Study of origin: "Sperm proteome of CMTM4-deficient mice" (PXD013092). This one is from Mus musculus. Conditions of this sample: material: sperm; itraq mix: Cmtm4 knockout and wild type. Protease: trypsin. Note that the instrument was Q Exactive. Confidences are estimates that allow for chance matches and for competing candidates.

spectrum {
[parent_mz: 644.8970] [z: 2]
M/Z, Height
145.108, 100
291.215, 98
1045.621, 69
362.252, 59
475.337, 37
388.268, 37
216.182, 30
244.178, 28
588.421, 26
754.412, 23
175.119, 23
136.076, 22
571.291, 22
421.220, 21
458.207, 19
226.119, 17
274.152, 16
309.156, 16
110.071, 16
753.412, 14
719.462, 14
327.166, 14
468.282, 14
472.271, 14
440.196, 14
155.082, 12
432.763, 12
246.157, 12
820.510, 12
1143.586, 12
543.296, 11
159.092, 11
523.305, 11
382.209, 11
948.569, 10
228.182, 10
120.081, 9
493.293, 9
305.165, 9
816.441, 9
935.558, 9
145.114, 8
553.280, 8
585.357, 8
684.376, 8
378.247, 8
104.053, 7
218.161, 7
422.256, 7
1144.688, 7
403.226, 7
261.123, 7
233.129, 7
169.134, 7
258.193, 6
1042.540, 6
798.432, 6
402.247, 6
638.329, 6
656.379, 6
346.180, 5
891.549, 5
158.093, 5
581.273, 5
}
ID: (itraq4)-VPGATMLLAK(itraq4)
Reliability: high
Elemental formula: C53[13C]6H105N13[15N]2O14S; Error: -2.6 ppm; Cleavages seen: 9 of 9; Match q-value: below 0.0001; Protein match: Methylmalonate-semialdehyde/malonate-semialdehyde dehydrogenase [acylating], mitochondrial (Aldh6a1, Q9EQ20); Organism: Mus musculus
Annotated peaks:
  291.22 y1+ +K(itraq4)
  362.25 y2+ +A
  475.34 y3+ +L
  588.42 y4+ +L
  719.46 y5+ +M
  820.51 y6+ +T
  891.55 y7+ +A
  948.57 y8+ +G
  1045.62 y9+ +P
  244.18 b1+ +(itraq4)-V
  402.25 y6-NH3++
  216.18 a1+
  226.12 int(PGA)
  327.17 int(PGAT)
  346.18 int(TML)
  458.21 int(PGATM)
  571.29 int(PGATML)
  104.05 immonium M
  145.11 cleaved tag